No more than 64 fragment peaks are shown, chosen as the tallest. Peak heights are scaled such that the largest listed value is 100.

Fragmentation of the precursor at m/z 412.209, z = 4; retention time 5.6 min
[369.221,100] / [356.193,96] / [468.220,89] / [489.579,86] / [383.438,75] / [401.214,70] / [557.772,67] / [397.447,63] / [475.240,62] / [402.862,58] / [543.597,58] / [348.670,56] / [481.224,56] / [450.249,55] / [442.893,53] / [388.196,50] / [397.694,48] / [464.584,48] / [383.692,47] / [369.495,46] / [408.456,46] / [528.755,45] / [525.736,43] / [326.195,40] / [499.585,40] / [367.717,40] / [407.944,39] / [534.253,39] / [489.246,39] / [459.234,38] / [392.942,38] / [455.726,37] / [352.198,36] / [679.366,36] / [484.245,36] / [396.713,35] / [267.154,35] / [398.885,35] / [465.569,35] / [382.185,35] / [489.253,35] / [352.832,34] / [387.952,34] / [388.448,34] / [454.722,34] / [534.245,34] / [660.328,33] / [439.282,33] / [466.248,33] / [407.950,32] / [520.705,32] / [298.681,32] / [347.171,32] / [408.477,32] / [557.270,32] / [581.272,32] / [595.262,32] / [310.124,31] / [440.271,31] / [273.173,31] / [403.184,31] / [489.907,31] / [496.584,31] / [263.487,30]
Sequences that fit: {"YRGRGSEEDRAPRP": "high"}
Elemental formula: C67H108N26O23
Theoretical neutral mass: 1644.8081 Da
Share of listed intensity explained: 25%
Cleavages seen: 7 of 13
Protein match: Secretogranin-1 (Chgb, P16014)
Organism: Mus musculus
Measured neutral mass: 1644.807 Da
Annotated peaks: 267.154 b4²⁺, 298.681 y5²⁺, 352.198 y3-NH3, 356.193 y6²⁺, 369.221 y3, 402.862 b10³⁺, 407.950 precursor-NH3⁴⁺, 442.893 y12³⁺, 468.220 b8²⁺, 525.736 b9²⁺, 528.755 y9²⁺, 557.270 y10²⁺, 595.262 b10-NH3²⁺, 660.328 b6-NH3

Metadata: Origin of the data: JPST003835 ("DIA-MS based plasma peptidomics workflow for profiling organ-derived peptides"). organism=Mus musculus. Sample details: material: hippocampus; extract: endogenous peptide extract. Enzyme field: none; sample not digested. Instrument = timsTOF HT.